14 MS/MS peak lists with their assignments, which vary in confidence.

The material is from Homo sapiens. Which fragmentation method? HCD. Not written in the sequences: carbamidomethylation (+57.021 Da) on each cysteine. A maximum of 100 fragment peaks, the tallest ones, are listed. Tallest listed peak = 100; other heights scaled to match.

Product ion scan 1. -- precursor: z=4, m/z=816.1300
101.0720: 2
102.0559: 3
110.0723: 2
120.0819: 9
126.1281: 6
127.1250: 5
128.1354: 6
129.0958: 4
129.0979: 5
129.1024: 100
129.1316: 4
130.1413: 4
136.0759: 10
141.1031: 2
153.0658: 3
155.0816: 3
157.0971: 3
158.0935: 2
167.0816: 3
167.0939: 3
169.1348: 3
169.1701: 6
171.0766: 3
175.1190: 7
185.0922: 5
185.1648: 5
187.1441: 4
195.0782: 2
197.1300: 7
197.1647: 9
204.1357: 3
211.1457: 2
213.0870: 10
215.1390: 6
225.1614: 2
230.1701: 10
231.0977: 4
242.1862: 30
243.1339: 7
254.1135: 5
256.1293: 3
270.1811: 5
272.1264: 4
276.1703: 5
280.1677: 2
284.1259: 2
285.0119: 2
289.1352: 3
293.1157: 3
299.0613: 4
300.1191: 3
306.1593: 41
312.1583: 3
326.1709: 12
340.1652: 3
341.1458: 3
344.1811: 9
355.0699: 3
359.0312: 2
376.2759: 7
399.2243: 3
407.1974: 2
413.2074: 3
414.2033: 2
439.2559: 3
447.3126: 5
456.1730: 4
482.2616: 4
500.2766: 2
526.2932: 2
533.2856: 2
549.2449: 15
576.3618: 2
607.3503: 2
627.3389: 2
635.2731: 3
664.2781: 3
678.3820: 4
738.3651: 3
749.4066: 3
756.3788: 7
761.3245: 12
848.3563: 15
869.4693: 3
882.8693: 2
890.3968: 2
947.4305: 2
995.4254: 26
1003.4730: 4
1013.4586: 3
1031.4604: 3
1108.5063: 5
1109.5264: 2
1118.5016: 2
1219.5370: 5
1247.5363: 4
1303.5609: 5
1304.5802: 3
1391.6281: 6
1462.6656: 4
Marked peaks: 175.1190 y1 +R, 306.1593 y2 +M, 549.2449 y4 +QD, 664.2781 y5 +D, 761.3245 y6 +P, 848.3563 y7 +S, 995.4254 y8 +F, 1108.5063 y9 +L, 158.0935 y1-NH3, 289.1352 y2-NH3, 1219.5370 y10-H2O, 254.1135 int PSS-H2O, 272.1264 int PSS, 300.1191 int SPD, 326.1709 int IET-H2O, 341.1458 int PDQ, 344.1811 int IET, 456.1730 int PDQD, 101.0720 Imm-Q, 102.0559 Imm-E, 120.0819 Imm-F, 136.0759 Imm-Y
Peptide call: RVIETLLM[Oxidation]DTPSSYEAAMELFSPDQDMR (confidence 60%) or RVIETLLMDTPSSYEAAM[Oxidation]ELFSPDQDMR (confidence 30%)

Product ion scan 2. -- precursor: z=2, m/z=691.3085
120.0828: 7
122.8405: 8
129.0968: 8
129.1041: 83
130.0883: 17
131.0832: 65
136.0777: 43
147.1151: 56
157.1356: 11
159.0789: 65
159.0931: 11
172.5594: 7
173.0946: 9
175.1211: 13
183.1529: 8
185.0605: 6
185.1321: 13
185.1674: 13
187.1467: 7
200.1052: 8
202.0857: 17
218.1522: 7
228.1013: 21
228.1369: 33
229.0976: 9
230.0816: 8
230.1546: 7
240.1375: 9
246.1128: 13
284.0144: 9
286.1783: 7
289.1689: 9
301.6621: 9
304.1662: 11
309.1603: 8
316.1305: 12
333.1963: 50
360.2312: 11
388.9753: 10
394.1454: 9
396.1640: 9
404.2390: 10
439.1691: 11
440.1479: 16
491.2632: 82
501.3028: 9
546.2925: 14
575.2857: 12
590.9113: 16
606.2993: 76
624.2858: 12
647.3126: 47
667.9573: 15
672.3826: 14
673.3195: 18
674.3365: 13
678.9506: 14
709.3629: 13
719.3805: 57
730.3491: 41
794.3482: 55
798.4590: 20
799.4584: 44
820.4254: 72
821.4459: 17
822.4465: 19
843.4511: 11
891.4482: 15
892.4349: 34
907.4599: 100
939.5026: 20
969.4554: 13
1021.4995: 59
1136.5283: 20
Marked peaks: 147.1151 y1 +K, 333.1963 y2 +W, 404.2390 y3 +A, 491.2632 y4 +S, 606.2993 y5 +D, 719.3805 y6 +I, 820.4254 y7 +T, 907.4599 y8 +S, 1021.4995 y9 +N, 1136.5283 y10 +N[Deamidated], 159.0789 b2 +SA, 246.1128 b3 +S, 129.1041 y1-H2O, 130.0883 y1-NH3, 228.1013 b3-H2O, 131.0832 a2, 202.0857 int NS, 230.0816 int N[Deamidated]N, 159.0931 Imm-W
Peptide call: SASN[Deamidated]NSTIDSAWK (confidence 85%) or SASNNSTIDSAWK with an M+1 precursor (confidence 5%)

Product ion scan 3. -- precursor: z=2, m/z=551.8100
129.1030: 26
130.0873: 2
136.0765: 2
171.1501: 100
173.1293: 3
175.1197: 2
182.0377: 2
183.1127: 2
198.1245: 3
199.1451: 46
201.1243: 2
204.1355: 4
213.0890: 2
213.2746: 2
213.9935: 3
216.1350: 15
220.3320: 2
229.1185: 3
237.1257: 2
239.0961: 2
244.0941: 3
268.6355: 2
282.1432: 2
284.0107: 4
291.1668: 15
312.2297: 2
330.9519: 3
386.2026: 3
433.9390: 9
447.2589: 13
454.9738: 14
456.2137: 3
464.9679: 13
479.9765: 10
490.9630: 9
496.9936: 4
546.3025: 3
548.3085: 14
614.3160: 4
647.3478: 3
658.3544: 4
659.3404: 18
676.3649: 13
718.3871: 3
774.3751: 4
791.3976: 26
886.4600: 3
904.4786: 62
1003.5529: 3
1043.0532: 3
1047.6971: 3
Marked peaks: 204.1355 y2 +KG, 291.1668 y3 +S, 447.2589 y5 +GV, 548.3085 y6 +T, 676.3649 y7 +Q, 791.3976 y8 +D, 904.4786 y9 +L, 1003.5529 y10 +V, 199.1451 b2 +VV, 312.2297 b3 +L, 658.3544 y7-H2O, 659.3404 y7-NH3, 774.3751 y8-NH3, 886.4600 y9-H2O, 171.1501 a2, 198.1245 int SK-H2O, 201.1243 int LD-CO, 216.1350 int SK, 229.1185 int LD, 244.0941 int DQ, 386.2026 int QTGV
Peptide call: VVLDQTGVSKG (confidence 99%)

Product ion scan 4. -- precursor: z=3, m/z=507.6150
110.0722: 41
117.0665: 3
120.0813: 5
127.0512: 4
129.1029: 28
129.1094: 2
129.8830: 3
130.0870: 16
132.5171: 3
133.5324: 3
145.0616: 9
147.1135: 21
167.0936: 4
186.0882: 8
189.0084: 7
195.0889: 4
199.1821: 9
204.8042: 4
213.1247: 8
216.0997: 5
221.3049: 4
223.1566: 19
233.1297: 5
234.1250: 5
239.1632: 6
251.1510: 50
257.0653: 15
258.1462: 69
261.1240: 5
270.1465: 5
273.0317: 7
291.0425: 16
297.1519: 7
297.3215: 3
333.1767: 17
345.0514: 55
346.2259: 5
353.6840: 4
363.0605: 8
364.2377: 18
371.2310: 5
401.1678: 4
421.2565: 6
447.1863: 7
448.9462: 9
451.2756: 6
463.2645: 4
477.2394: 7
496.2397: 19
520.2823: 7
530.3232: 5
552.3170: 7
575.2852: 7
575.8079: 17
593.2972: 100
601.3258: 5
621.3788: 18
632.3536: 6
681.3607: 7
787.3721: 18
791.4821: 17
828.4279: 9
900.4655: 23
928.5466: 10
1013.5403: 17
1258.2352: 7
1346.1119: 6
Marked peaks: 147.1135 y1 +K, 333.1767 y3 +GE, 167.0936 y3(2+), 496.2397 y4 +Y, 593.2972 y5 +P, 297.1519 y5(2+), 787.3721 y7 +GH, 900.4655 y8 +I, 1013.5403 y9 +I, 575.8079 y10(2+) +H, 632.3536 y11(2+) +I, 145.0616 b2 +SG, 258.1462 b3 +L, 371.2310 b4 +I, 621.3788 b6 +HI, 791.4821 b8 +IG, 928.5466 b9 +H, 129.1029 y1-H2O, 130.0870 y1-NH3, 575.2852 y5-H2O, 127.0512 b2-H2O, 117.0665 a2, 195.0889 int GH, 223.1566 int IH-CO, 233.1297 int PY-CO, 251.1510 int IH, 261.1240 int PY, 364.2377 int LIH, 421.2565 int GLIH, 110.0722 Imm-H
Peptide call: SGLIHIIGHPYGEK (confidence 99%)

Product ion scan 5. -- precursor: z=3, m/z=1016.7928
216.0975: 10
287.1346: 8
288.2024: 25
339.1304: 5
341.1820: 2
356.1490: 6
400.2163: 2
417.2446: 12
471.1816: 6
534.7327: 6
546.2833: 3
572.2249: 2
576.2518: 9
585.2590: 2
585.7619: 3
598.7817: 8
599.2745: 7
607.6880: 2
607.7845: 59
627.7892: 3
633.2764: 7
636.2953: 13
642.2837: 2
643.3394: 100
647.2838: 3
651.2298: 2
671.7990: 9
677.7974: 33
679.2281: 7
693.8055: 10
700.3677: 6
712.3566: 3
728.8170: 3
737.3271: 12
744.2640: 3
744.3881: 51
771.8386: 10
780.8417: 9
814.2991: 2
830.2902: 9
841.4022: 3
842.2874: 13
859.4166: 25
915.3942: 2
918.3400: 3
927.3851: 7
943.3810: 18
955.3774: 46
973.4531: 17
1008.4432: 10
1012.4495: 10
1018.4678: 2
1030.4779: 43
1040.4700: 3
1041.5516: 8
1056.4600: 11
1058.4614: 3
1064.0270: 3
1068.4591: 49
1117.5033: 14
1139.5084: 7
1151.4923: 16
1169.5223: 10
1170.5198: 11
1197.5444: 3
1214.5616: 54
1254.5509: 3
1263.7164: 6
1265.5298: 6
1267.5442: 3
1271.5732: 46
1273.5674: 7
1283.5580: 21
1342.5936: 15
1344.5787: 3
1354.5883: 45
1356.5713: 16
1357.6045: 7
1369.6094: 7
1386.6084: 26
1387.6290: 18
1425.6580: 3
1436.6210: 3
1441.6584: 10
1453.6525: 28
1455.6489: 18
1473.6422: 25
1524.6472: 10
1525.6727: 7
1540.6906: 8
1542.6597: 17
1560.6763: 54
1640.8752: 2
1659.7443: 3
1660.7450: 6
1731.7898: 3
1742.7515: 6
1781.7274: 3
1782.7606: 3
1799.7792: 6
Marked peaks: 288.2024 y2 +LR, 417.2446 y3 +E, 546.2833 y4 +E, 643.3394 y5 +P, 744.3881 y6 +T, 859.4166 y7 +D, 973.4531 y8 +N, 1030.4779 y9 +G, 1117.5033 y10 +S, 1214.5616 y11 +P, 607.7845 y11(2+), 1271.5732 y12 +G, 636.2953 y12(2+), 400.2163 y3-NH3, 841.4022 y7-H2O, 1197.5444 y11-NH3, 598.7817 y11-H2O(2+), 599.2745 y11-NH3(2+), 1254.5509 y12-NH3, 1542.6597 y15-NH3, 771.8386 y15-NH3(2+), 216.0975 int TN, 287.1346 int TNA, 471.1816 int PSGND
Peptide call: [Carbamyl]-ICCHTYLLTNAVSSNGPSGNDTPEELR (confidence 90%)

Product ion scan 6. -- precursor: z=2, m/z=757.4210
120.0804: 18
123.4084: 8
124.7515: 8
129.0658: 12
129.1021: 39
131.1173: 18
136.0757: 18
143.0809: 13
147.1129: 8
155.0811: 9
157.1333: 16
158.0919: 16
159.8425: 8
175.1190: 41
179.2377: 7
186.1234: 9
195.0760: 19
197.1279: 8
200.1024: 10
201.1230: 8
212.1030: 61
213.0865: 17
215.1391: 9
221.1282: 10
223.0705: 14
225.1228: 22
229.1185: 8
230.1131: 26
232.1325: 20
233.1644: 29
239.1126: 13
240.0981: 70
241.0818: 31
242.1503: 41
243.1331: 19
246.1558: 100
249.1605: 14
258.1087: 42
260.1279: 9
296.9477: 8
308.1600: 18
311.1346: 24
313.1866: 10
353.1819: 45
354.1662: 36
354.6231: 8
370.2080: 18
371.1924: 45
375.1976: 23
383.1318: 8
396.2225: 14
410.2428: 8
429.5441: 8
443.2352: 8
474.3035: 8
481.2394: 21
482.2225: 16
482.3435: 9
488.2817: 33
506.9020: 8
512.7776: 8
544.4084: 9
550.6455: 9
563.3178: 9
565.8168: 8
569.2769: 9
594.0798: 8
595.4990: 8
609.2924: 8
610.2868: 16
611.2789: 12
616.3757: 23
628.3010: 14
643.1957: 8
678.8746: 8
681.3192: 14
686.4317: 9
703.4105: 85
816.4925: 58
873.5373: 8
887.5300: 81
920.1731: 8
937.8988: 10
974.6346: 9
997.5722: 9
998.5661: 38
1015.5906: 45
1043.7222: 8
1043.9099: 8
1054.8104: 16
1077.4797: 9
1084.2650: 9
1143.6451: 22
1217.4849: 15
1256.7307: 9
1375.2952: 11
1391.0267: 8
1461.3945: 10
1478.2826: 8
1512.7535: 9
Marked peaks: 175.1190 y1 +R, 246.1558 y2 +A, 375.1976 y3 +E, 488.2817 y4 +L, 616.3757 y5 +K, 703.4105 y6 +S, 816.4925 y7 +I, 887.5300 y8 +A, 1015.5906 y9 +Q, 1143.6451 y10 +Q, 1256.7307 y11 +L, 258.1087 b2 +QE, 371.1924 b3 +L, 158.0919 y1-NH3, 997.5722 y9-H2O, 998.5661 y9-NH3, 563.3178 y10-H2O(2+), 240.0981 b2-H2O, 241.0818 b2-NH3, 353.1819 b3-H2O, 354.1662 b3-NH3, 481.2394 b4-H2O, 482.2225 b4-NH3, 609.2924 b5-H2O, 610.2868 b5-NH3, 681.3192 b6-NH3, 230.1131 a2, 200.1024 int QA, 201.1230 int IS, 215.1391 int EL-CO, 225.1228 int EL-H2O, 242.1503 int LQ, 243.1331 int EL, 313.1866 int QAI, 370.2080 int LQQ
Peptide call: QELQQAISKLEAR (confidence 99%)

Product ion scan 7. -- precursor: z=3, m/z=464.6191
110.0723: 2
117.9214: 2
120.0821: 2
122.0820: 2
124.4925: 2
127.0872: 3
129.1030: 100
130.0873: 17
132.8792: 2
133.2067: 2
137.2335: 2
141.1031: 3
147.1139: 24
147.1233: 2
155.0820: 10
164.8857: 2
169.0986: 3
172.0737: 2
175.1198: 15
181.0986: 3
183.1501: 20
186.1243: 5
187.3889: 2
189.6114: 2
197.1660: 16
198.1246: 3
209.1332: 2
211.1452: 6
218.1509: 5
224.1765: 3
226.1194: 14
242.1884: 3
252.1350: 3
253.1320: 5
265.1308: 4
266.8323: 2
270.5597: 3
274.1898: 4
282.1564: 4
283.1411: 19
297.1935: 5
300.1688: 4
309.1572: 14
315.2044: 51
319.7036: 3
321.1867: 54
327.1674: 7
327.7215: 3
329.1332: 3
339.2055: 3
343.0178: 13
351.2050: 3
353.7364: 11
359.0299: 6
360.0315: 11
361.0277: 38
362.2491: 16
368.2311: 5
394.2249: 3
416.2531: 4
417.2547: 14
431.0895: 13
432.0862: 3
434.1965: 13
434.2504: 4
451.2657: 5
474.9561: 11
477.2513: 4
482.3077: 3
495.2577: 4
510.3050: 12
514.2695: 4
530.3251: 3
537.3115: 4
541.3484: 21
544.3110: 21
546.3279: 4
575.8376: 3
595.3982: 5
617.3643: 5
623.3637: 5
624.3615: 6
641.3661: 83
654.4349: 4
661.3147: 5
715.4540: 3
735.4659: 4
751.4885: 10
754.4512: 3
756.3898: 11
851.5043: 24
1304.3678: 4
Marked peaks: 147.1139 y1 +K, 218.1509 y2 +A, 315.2044 y3 +P, 416.2531 y4 +T, 544.3110 y6 +GA, 641.3661 y7 +P, 321.1867 y7(2+), 754.4512 y8 +L, 851.5043 y9 +P, 575.8376 y12(2+) +NGK, 242.1884 b2 +KI, 541.3484 b5 +NGK, 319.7036 b6(2+) +P, 751.4885 b7 +L, 129.1030 y1-H2O, 130.0873 y1-NH3, 297.1935 y3-H2O, 417.2547 y9-H2O(2+), 510.3050 y11-NH3(2+), 224.1765 b2-H2O, 339.2055 b3-NH3, 198.1246 b4-H2O(2+), 530.3251 b11-H2O(2+), 127.0872 int PG-CO, 141.1031 int PA-CO, 155.0820 int PG, 169.0986 int PA, 172.0737 int NG, 183.1501 int PL-CO, 186.1243 int GK, 211.1452 int PL, 226.1194 int PGA, 300.1688 int NGK, 327.1674 int PGAT, 495.2577 int PGATPA
Peptide call: KINGKPLPGATPAK (confidence 99%)

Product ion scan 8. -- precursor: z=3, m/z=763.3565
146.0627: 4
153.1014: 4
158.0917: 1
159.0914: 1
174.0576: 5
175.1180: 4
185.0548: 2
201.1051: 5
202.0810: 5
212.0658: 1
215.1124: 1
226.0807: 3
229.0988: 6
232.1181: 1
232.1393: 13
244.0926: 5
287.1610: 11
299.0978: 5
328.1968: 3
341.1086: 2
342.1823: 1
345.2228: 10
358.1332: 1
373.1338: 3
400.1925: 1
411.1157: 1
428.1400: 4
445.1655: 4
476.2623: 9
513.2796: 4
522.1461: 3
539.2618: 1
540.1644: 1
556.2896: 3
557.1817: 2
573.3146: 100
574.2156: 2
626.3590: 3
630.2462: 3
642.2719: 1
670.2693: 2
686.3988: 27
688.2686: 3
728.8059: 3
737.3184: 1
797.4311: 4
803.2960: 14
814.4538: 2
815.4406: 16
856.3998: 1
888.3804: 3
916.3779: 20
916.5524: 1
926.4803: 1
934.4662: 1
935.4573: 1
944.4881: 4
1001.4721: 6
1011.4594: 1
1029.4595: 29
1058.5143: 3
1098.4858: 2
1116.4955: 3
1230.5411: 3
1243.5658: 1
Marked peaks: 175.1180 y1 +R, 232.1393 y2 +G, 345.2228 y3 +L, 476.2623 y4 +M, 573.3146 y5 +P, 287.1610 y5(2+), 686.3988 y6 +L, 814.4538 y7 +Q, 158.0917 y1-NH3, 215.1124 y2-NH3, 328.1968 y3-NH3, 556.2896 y5-NH3, 797.4311 y7-NH3, 926.4803 y8-NH3, 728.8059 b12-H2O(2+), 201.1051 int PM-CO, 202.0810 int SN, 229.0988 int PM, 244.0926 int DQ, 342.1823 int LPM, 358.1332 int NNE, 400.1925 int DQR, 445.1655 int SNNE
Peptide call: [Carbamyl]-MDDQRDLISNNEQLPMLGR (confidence 90%)

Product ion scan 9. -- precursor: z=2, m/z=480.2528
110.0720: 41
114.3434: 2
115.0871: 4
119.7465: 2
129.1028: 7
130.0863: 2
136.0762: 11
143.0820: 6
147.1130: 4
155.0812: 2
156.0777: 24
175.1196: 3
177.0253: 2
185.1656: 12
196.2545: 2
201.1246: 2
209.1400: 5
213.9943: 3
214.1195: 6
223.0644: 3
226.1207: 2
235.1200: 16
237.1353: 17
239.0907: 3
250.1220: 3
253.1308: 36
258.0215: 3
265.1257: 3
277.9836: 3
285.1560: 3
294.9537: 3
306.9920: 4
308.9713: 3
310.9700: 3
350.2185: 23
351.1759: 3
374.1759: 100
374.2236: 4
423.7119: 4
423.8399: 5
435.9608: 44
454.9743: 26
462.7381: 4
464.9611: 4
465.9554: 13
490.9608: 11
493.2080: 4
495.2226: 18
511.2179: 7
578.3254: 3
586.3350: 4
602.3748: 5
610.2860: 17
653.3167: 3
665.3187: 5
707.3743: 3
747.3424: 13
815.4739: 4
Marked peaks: 156.0777 y1 +H, 253.1308 y2 +P, 511.2179 y4 +EE, 610.2860 y5 +V, 747.3424 y6 +H, 374.1759 y6(2+), 423.7119 y7(2+) +V, 350.2185 b3 +LVH, 578.3254 b5 +VE, 707.3743 b6 +E, 235.1200 y2-H2O, 493.2080 y4-H2O, 185.1656 a2, 209.1400 int VH-CO, 237.1353 int VH, 495.2226 int HVEE, 110.0720 Imm-H
Peptide call: LVHVEEPH (confidence 99%)

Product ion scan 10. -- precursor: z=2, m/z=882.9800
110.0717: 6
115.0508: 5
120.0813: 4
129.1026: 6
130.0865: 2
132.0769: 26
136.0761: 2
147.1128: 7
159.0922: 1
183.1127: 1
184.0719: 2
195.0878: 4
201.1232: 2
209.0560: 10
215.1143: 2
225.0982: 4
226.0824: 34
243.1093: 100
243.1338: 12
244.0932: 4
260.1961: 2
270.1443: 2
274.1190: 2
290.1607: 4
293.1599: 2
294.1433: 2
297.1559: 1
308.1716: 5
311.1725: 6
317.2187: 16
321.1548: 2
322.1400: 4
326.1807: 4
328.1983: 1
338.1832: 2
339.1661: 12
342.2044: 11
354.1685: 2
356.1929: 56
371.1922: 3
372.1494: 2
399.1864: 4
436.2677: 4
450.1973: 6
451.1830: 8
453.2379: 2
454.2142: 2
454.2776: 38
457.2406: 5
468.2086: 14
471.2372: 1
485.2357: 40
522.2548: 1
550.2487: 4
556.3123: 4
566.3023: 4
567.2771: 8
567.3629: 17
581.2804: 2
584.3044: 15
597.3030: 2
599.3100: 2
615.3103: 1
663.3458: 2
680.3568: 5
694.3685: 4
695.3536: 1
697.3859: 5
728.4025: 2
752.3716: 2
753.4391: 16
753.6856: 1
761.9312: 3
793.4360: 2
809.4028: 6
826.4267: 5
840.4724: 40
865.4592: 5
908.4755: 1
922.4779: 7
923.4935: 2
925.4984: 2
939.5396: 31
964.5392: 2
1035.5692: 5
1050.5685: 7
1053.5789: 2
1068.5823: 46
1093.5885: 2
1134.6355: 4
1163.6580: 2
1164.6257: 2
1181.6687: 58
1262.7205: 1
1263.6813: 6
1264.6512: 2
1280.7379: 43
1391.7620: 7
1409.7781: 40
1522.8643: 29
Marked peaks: 147.1128 y1 +K, 260.1961 y2 +L, 317.2187 y3 +G, 454.2776 y4 +H, 567.3629 y5 +L, 753.4391 y6 +W, 840.4724 y7 +S, 939.5396 y8 +V, 1068.5823 y9 +E, 1181.6687 y10 +L, 1280.7379 y11 +V, 1409.7781 y12 +E, 1522.8643 y13 +L, 761.9312 y13(2+), 243.1093 b2 +NQ, 356.1929 b3 +L, 485.2357 b4 +E, 584.3044 b5 +V, 697.3859 b6 +L, 826.4267 b7 +E, 925.4984 b8 +V, 129.1026 y1-H2O, 130.0865 y1-NH3, 436.2677 y4-H2O, 1050.5685 y9-H2O, 1163.6580 y10-H2O, 1262.7205 y11-H2O, 1391.7620 y12-H2O, 225.0982 b2-H2O, 226.0824 b2-NH3, 338.1832 b3-H2O, 339.1661 b3-NH3, 468.2086 b4-NH3, 567.2771 b5-NH3, 680.3568 b6-NH3, 809.4028 b7-NH3, 908.4755 b8-NH3, 215.1143 a2, 328.1983 a3, 457.2406 a4, 556.3123 a5, 195.0878 int HG, 243.1338 int LE, 274.1190 int SW, 308.1716 int LHG, 342.2044 int LEV, 371.1922 int QLE, 110.0717 Imm-H, 159.0922 Imm-W
Peptide call: NQLEVLEVSWLHGLK (confidence 90%)

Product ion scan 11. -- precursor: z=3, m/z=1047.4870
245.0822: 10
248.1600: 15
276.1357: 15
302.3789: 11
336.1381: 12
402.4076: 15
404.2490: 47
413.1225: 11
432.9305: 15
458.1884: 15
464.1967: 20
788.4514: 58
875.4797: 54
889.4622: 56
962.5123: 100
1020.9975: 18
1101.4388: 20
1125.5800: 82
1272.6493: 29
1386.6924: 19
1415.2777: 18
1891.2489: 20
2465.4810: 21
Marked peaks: 248.1600 y2 +TK, 404.2490 y4 +GV, 788.4514 y8, 875.4797 y9 +S, 962.5123 y10 +S, 1125.5800 y11 +Y, 1272.6493 y12 +F, 1386.6924 y13 +N, 336.1381 b3 +MGF, 464.1967 b4 +Q, 1101.4388 b10, 276.1357 int FQ
Peptide call: MGFQTSGFNMPVNTNQNFYSSPSTVGVTK (confidence 90%)

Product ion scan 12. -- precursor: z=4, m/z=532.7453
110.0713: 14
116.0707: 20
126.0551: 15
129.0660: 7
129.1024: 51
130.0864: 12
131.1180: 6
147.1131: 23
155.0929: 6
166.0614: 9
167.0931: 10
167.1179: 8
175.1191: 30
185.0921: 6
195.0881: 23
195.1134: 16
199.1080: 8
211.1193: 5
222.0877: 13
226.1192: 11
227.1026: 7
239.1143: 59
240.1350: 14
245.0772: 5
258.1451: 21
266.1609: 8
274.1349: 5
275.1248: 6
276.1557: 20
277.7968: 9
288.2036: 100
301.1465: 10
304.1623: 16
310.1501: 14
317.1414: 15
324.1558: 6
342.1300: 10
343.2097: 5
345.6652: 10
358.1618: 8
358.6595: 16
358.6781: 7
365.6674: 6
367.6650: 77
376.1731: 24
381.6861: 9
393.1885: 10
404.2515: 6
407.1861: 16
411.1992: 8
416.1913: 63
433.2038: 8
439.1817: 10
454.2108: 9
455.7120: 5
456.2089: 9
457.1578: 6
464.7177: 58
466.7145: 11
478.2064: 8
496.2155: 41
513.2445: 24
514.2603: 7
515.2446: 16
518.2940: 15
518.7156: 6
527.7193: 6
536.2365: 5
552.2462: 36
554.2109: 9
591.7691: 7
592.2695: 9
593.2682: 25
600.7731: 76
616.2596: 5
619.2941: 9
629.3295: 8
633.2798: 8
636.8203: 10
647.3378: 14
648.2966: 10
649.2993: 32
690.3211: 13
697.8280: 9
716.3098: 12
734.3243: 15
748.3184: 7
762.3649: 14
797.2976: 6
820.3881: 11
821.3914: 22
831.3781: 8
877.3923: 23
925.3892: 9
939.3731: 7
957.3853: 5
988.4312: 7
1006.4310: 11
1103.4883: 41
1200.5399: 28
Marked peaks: 147.1131 y1 +K, 276.1557 y2 +E, 404.2515 y3 +K, 518.2940 y4 +N, 647.3378 y5 +E, 762.3649 y6 +D, 381.6861 y6(2+), 877.3923 y7 +D, 1006.4310 y8 +E, 1103.4883 y9 +P, 552.2462 y9(2+), 1200.5399 y10 +P, 600.7731 y10(2+), 649.2993 y11(2+) +P, 433.2038 y11(3+), 697.8280 y12(2+) +P, 239.1143 b2 +TH, 376.1731 b3 +H, 619.2941 b5 +KD, 310.1501 b5(2+), 734.3243 b6 +D, 367.6650 b6(2+), 831.3781 b7 +P, 416.1913 b7(2+), 277.7968 b7(3+), 464.7177 b8(2+) +P, 513.2445 b9(2+) +P, 456.2089 b12(3+) +PED, 129.1024 y1-H2O, 130.0864 y1-NH3, 258.1451 y2-H2O, 629.3295 y5-H2O, 988.4312 y8-H2O, 591.7691 y10-H2O(2+), 358.1618 b3-H2O, 301.1465 b5-H2O(2+), 716.3098 b6-H2O, 358.6595 b6-H2O(2+), 407.1861 b7-H2O(2+), 455.7120 b8-H2O(2+), 211.1193 a2, 167.1179 int PP-CO, 195.1134 int PP, 199.1080 int PE-CO, 227.1026 int PE, 245.0772 int ED, 266.1609 int HK, 275.1248 int HH, 324.1558 int PPE, 342.1300 int PED, 439.1817 int PPED, 457.1578 int PEDD, 496.2155 int HKDD, 536.2365 int PPPED, 554.2109 int PPEDD, 110.0713 Imm-H, 592.2695 y10-H2O(2+)+i
Peptide call: THHKDDPPPPEDDENKEK (confidence 99%)

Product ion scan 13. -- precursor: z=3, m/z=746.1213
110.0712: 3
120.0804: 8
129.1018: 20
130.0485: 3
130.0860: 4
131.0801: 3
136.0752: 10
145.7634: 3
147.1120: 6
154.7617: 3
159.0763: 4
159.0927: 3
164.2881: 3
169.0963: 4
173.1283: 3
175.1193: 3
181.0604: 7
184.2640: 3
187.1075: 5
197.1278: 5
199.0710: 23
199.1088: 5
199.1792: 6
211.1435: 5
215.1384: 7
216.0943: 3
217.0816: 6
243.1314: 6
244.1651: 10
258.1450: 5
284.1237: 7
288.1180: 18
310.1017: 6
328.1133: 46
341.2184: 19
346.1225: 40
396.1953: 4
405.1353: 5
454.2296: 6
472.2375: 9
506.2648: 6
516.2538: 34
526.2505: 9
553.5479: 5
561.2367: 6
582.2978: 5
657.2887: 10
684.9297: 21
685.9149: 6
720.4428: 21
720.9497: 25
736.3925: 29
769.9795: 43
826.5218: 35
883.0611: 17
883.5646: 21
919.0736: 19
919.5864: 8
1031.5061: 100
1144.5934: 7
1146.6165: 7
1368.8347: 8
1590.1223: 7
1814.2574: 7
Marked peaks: 147.1120 y1 +K, 244.1651 y2 +P, 341.2184 y3 +P, 1368.8347 y13, 684.9297 y13(2+), 720.4428 y14(2+) +A, 769.9795 y15(2+) +V, 826.5218 y16(2+) +L, 883.0611 y17(2+) +L, 159.0763 b2 +SA, 288.1180 b3 +E, 472.2375 b5 +LA, 129.1018 y1-H2O, 130.0860 y1-NH3, 454.2296 b5-H2O, 131.0801 a2, 720.9497 y14(2+)+i, 883.5646 y17(2+)+i
Peptide call: SAELALLVAPGKPRPGKPLPPK (confidence 90%)

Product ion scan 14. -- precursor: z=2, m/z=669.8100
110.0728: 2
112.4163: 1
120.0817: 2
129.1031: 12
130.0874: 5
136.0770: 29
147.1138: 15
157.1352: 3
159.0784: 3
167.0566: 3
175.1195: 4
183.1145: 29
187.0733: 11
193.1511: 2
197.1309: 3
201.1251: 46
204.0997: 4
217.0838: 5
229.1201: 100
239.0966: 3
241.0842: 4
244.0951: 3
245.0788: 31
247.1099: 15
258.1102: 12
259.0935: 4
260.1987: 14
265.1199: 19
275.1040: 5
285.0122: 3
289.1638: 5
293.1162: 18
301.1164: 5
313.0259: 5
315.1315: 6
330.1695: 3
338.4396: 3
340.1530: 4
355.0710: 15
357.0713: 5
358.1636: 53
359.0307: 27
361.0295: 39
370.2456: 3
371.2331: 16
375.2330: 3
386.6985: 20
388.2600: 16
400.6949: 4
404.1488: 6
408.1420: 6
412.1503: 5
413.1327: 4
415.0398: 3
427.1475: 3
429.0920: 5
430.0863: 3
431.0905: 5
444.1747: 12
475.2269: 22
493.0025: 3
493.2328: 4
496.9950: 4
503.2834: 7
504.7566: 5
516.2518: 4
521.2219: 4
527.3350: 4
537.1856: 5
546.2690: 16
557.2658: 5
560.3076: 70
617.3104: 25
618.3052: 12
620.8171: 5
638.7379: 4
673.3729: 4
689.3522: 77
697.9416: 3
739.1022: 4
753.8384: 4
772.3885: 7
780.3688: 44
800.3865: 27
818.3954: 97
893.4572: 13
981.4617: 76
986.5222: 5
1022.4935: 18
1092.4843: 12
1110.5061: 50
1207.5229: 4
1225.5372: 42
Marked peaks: 147.1138 y1 +K, 260.1987 y2 +L, 388.2600 y3 +Q, 503.2834 y4 +D, 560.3076 y5 +G, 689.3522 y6 +E, 818.3954 y7 +E, 981.4617 y8 +Y, 1110.5061 y9 +E, 1225.5372 y10 +D, 229.1201 b2 +LD, 358.1636 b3 +E, 129.1031 y1-H2O, 130.0874 y1-NH3, 370.2456 y3-H2O, 371.2331 y3-NH3, 800.3865 y7-H2O, 400.6949 y7-H2O(2+), 1092.4843 y9-H2O, 1207.5229 y10-H2O, 340.1530 b3-H2O, 201.1251 a2, 330.1695 a3, 159.0784 int EG-CO, 187.0733 int EG, 217.0838 int DE-CO, 241.0842 int EE-H2O, 244.0951 int DQ, 245.0788 int DE, 259.0935 int EE, 265.1199 int EY-CO, 275.1040 int EY-H2O, 293.1162 int EY, 301.1164 int GDQ, 408.1420 int DEY, 537.1856 int DEYE, 136.0770 Imm-Y
Peptide call: LDEYEEGDQLK (confidence 99%)